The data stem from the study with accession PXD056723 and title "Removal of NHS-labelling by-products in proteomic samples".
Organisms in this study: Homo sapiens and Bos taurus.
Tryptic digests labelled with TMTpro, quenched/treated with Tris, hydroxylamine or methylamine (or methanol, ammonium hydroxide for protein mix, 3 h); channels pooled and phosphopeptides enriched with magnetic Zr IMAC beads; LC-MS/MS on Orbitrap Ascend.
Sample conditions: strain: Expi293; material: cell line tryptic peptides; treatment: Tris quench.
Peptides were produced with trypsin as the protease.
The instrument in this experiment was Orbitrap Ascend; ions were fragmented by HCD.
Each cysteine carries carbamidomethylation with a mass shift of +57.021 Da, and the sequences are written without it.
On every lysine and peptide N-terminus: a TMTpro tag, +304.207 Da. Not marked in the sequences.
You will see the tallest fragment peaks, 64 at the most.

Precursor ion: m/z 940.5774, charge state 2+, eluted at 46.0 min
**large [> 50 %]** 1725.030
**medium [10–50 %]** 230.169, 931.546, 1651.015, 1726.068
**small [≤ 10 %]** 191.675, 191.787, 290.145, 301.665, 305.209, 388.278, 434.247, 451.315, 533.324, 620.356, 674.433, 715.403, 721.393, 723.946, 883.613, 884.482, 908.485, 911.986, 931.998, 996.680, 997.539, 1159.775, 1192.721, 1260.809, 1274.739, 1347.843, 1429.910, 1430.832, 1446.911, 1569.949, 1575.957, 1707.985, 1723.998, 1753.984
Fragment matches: 451.315 y1 +K, 883.613 y2 +K, 1159.775 y4 +YI, 1260.809 y5 +T, 1347.843 y6 +S, 674.433 y6^2, 1446.911 y7 +V, 533.324 b2 +EV, 620.356 b3 +S, 721.393 b4 +T, 884.482 b5 +Y, 997.539 b6 +I, 1429.910 y7-NH3
Peptide matches:
1) EVSTYIKK	very high, 99%
Mods: only the fixed ones; Elemental formula: C68[13C]21H149N13[15N]6O23; Calculated monoisotopic mass: 1879.1600 Da; Error: -10.5 ppm; Bond coverage: 7 of 7; Residues the ladder does not order: none